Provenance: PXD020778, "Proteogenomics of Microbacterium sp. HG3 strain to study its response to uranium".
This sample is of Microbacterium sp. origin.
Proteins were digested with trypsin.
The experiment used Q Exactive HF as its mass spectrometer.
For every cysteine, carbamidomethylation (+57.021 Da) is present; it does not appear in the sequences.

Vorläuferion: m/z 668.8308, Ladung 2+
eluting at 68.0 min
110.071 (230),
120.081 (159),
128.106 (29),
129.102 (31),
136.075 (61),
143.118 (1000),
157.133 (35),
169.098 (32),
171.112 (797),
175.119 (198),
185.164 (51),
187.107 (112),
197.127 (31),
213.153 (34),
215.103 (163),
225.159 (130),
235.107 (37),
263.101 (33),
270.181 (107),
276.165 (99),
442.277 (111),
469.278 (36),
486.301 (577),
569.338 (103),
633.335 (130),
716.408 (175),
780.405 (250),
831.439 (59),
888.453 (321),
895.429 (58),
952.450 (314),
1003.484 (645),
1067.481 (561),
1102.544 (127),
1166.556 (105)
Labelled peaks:
y1 +R 175.119
y2 +T 276.165
y4 +PL 486.301
y5 +M[+15.9949] 633.335
y6 +F 780.405
y7 +D 895.429
y8 +G 952.450
y9 +D 1067.481
y10 +V 1166.556
b2 +GL 171.112
b3 +V 270.181
y4-NH3 469.278
y5-CH4SO 569.338
y6-CH4SO 716.408
y7-CH4SO 831.439
y8-CH4SO 888.453
y9-CH4SO 1003.484
y10-CH4SO 1102.544
a2 143.118
internal VD-CO 187.107
internal VD 215.103
internal DF-CO 235.107
internal DF 263.101
F immonium 120.081
Assignment: GLVDGDFM[+15.9949]PLTR (prob. 99%)
Modified residues: oxidation on M8; Formula: C58H93N15O19S; Monoisotopic mass: 1335.6493 Da; Explained intensity: 89%; Bond coverage: 9 of 11; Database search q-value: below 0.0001; Protein: 6-phosphofructokinase (NMQ05_10515, A0ACD4B289); Protein positions: 43-54; Precursor neutral mass: 1335.647 Da; Order taken from the database: G1-L2, P9-L10